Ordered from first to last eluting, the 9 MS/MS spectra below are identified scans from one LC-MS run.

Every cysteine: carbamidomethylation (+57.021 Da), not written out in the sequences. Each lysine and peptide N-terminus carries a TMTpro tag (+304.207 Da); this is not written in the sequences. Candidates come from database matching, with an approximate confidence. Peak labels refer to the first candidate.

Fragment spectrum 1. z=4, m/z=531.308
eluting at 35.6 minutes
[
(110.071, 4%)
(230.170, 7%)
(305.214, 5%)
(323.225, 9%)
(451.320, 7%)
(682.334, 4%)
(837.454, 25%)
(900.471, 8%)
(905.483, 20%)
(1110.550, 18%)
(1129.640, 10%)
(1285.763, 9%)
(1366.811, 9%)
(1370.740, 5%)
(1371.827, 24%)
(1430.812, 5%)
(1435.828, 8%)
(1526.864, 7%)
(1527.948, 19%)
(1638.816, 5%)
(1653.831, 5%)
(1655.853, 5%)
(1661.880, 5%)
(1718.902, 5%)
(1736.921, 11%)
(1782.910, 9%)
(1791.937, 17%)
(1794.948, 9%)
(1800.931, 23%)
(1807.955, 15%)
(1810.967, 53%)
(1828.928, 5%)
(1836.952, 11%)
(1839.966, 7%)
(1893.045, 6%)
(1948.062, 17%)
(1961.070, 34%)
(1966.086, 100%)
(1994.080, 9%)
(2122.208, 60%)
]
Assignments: y1 451.320; y6 1285.763; b4 837.454; b7 1110.550; precursor 2122.208; cleaved tag 305.214
Best match: RFNDGTDEKK
Confidence in the match: strong

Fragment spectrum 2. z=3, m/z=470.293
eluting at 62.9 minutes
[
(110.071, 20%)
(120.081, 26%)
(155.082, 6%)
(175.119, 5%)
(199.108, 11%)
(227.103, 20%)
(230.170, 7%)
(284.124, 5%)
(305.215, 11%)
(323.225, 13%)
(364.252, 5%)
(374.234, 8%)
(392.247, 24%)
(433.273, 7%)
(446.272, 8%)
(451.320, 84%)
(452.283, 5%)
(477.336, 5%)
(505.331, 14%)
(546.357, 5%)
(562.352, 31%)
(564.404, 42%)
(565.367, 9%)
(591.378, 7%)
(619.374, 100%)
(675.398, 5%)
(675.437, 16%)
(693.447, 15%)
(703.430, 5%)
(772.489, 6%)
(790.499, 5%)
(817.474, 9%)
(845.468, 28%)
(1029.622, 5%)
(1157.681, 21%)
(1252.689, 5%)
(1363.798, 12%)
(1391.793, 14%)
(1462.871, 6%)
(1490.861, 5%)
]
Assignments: y1 451.320; y2 564.404; y3 693.447; y4 790.499; b1 392.247; b2 505.331; b3 562.352; b4 619.374; b6 845.468; y3-H2O 675.437; y4-H2O 772.489; a1 364.252; a2 477.336; a4 591.378; a6 817.474; int. GP 155.082; int. PE-CO 199.108; int. PE 227.103; int. GPE 284.124; cleaved tag 305.215
Best match: SIGGPELK
Confidence in the match: very strong

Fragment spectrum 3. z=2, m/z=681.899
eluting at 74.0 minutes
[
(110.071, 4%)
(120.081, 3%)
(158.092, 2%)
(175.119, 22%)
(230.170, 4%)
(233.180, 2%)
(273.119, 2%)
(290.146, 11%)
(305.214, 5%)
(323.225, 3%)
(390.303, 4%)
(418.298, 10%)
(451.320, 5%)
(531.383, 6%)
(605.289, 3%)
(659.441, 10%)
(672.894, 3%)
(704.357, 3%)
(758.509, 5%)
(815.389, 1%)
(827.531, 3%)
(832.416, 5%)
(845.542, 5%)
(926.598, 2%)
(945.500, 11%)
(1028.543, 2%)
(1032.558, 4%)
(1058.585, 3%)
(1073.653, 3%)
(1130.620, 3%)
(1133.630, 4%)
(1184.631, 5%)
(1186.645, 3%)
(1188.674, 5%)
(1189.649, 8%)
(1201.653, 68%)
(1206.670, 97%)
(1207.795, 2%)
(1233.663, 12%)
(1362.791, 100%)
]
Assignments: y1 175.119; y2 290.146; y5 605.289; y6 704.357; y7 832.416; y8 945.500; b1 418.298; b2 531.383; b3 659.441; b4 758.509; b5 845.542; b7 1073.653; b8 1188.674; y1-NH3 158.092; y2-NH3 273.119; y7-NH3 815.389; b5-H2O 827.531; b6-H2O 926.598; a1 390.303; precursor-H2O++ 672.894; precursor 1362.791; cleaved tag 305.214
Best match: LLQVSVEDR
Confidence in the match: very strong

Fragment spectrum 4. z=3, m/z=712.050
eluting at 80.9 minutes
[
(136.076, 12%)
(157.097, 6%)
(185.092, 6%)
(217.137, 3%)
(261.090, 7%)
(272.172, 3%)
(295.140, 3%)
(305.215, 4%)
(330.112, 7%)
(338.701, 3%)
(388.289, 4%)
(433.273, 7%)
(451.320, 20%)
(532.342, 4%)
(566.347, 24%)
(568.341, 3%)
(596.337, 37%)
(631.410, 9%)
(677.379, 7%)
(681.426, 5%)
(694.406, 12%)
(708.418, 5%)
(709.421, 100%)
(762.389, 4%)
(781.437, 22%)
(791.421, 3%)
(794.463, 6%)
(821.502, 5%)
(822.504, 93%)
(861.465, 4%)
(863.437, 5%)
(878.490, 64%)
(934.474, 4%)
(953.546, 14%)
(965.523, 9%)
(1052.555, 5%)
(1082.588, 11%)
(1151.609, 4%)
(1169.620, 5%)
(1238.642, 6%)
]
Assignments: y1 451.320; y2 566.347; y3 694.406; y4 781.437; y5 878.490; y6 965.523; y7 1052.555; b2 433.273; b3 596.337; b4 709.421; b5 822.504; b6 953.546; b7 1082.588; b8 1169.620; y3-NH3 677.379; y3-H2O++ 338.701; y5-NH3 861.465; b8-H2O 1151.609; b9-H2O 1238.642; a3 568.341; a4 681.426; int. SP-CO 157.097; int. SP 185.092; int. ME 261.090; imm. Y 136.076; cleaved tag 305.215
Best match: GAYLLMESSPSQDK
Confidence in the match: very strong

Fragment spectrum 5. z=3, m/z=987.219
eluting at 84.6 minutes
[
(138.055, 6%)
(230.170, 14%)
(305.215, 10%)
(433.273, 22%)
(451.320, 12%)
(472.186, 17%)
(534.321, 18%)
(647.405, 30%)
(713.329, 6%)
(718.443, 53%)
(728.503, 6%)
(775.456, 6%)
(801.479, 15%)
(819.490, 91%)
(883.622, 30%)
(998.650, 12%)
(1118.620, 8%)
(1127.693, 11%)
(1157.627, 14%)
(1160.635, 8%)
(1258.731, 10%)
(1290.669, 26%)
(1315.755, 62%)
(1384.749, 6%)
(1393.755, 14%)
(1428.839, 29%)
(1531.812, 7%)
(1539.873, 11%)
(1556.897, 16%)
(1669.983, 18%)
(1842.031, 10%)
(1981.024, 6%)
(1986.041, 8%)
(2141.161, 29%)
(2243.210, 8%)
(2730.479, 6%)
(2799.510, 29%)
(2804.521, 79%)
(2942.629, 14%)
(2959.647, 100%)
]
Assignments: y1 451.320; y2 883.622; y3 998.650; y4 1127.693; y5 1258.731; y6 1315.755; y7 1428.839; y8 1556.897; y9 1669.983; y11 1842.031; y14 2141.161; b1 433.273; b2 534.321; b3 647.405; b4 718.443; b5 819.490; b8 1118.620; b10 1290.669; b12 1531.812; y8-NH3 1539.873; b5-H2O 801.479; b9-H2O 1157.627; precursor 2959.647; int. PAMGD 472.186; cleaved tag 305.215
Best match: QTLATPAMGDIQIGMEDKK
Confidence in the match: very strong

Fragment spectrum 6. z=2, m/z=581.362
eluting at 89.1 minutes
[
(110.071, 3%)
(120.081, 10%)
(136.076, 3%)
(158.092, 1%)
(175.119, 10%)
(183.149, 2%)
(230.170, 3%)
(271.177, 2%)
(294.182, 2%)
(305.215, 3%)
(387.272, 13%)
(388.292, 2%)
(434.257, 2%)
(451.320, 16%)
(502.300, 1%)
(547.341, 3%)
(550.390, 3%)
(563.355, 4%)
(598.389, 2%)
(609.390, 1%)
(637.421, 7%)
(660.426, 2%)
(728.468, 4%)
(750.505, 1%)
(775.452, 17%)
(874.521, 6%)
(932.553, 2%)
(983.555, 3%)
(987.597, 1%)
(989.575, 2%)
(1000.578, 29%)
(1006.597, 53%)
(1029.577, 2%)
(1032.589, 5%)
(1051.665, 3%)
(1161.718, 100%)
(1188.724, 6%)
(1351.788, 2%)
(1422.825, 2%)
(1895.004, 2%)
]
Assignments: y1 175.119; y3 387.272; y4 502.300; y6 728.468; b1 434.257; b2 547.341; b3 660.426; b4 775.452; b5 874.521; b6 987.597; y1-NH3 158.092; y2-NH3 271.177; precursor 1161.718; cleaved tag 305.215
Best match: ELLDVLR
Confidence in the match: very strong

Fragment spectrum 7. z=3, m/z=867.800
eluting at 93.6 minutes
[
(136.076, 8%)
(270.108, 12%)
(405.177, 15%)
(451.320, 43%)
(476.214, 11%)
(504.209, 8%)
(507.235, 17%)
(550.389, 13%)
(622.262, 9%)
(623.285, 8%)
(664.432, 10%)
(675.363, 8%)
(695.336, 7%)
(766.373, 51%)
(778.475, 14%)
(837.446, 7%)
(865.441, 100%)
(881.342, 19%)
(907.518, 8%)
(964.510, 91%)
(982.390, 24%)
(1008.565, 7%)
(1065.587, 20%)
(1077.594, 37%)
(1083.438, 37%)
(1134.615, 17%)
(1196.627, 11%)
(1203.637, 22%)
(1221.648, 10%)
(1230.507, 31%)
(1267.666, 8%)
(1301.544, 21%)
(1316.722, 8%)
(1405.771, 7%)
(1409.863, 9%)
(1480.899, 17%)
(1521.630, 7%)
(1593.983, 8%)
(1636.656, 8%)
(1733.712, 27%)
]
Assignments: y1 451.320; y2 550.389; y3 664.432; y4 778.475; y5 907.518; y6 1008.565; y7 1065.587; y8 1196.627; y9 1267.666; b3 695.336; b4 766.373; b5 865.441; b6 964.510; b7 1077.594; b8 1134.615; b9 1221.648; b11 1405.771; b9-H2O 1203.637; b10-H2O 1316.722; a5 837.446
Best match: TECAVVLGSLAMGTENNVK
Confidence in the match: very strong

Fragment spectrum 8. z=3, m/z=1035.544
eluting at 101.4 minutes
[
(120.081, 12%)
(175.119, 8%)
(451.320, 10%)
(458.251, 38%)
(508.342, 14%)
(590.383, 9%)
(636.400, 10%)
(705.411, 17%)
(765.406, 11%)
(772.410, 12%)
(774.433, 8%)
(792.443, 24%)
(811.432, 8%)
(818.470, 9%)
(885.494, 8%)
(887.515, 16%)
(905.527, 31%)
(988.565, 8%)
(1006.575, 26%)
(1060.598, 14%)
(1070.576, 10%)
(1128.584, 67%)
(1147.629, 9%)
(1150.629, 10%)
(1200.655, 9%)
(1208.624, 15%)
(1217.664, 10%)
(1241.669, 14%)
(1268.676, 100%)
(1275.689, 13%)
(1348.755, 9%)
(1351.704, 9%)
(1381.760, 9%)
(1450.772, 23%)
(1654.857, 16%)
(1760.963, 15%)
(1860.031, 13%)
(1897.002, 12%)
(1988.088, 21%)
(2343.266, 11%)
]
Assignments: y1 175.119; y3 458.251; y6 772.410; y7 885.494; y9 1070.576; y11 1268.676; y12 1381.760; y15 1654.857; b3 590.383; b5-NH3 774.433; b6-NH3 887.515; b7-NH3 988.565
Best match: SVVNSITGSSNVGDTLPTGQLSNIPWR isolated at M+1
Confidence in the match: strong

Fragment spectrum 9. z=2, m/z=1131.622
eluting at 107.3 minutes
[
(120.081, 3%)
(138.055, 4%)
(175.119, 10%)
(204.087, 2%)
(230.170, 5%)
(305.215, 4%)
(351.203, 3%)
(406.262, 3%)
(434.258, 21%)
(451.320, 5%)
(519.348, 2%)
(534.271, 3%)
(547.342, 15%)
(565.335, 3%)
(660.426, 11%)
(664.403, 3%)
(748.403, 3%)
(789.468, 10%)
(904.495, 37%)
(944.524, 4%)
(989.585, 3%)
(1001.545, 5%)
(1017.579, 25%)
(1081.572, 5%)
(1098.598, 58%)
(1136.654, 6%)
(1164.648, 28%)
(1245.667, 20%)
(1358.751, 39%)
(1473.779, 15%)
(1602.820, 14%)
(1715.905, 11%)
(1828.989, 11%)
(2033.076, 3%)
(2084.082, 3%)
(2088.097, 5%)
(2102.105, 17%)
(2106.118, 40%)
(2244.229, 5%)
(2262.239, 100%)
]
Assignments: y1 175.119; y4 534.271; y6 748.403; y8 944.524; y9 1001.545; y10 1098.598; y11 1245.667; y12 1358.751; y13 1473.779; y14 1602.820; y15 1715.905; y16 1828.989; b1 434.258; b2 547.342; b3 660.426; b4 789.468; b5 904.495; b6 1017.579; b7 1164.648; y10-NH3 1081.572; a1 406.262; a2 519.348; a6 989.585; a7 1136.654; precursor 2262.239; int. PGPV 351.203; int. PGPVTL 565.335; imm. F 120.081; cleaved tag 305.215
Best match: ELLEDLFPGPVTLVMER
Confidence in the match: very strong

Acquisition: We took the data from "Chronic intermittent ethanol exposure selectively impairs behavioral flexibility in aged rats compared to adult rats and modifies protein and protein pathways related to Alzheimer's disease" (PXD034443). Source species: Rattus norvegicus. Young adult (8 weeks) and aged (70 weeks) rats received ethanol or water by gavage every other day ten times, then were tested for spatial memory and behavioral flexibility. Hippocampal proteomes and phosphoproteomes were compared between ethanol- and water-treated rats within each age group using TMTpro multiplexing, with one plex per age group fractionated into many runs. The sample: material: hippocampus; time: young adult (8 weeks old at start); tmt mix: ethanol gavage and water gavage rats; fraction: 5. Proteolysis was carried out with trypsin. The instrument in this experiment was Q Exactive HF.